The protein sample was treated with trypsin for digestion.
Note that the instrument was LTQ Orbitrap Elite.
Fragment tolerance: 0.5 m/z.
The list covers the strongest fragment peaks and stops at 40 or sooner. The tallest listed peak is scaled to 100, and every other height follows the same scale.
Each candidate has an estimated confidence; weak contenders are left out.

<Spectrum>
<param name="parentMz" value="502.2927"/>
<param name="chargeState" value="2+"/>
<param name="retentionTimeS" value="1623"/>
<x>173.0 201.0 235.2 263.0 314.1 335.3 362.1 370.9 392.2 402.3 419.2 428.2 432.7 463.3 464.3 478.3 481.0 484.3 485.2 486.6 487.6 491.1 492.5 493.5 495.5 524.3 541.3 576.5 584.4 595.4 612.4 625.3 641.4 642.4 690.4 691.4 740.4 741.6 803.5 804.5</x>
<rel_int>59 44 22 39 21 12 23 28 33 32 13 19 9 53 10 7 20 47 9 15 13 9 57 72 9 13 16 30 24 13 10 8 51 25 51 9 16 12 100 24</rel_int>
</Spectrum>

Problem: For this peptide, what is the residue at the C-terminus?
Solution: Lysine, written K.

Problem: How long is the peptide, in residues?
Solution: Number of residues: 10.

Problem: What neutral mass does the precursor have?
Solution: M = (m/z − 1.00728) × 2 = 1002.571 Da.

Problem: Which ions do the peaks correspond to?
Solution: 803.5 y8+, 493.5 p-H2O++, 173.0 a2+, 463.3 y5+, 690.4 y7+, 201.0 b2+, 392.2 y4+, 402.3 y8++, 576.5 y6+, 804.5 y8+ isotope, 314.1 b3+, 428.2 b4+, 541.3 b5+, 595.4 b6-NH3+, 524.3 b5-NH3+, 335.3 y3+, 612.4 b6+, 464.3 y5+ isotope, 691.4 y7+ isotope

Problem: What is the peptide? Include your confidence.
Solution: SLLNLAGSTK
P(correct): 0.99

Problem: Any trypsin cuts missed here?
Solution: No, none.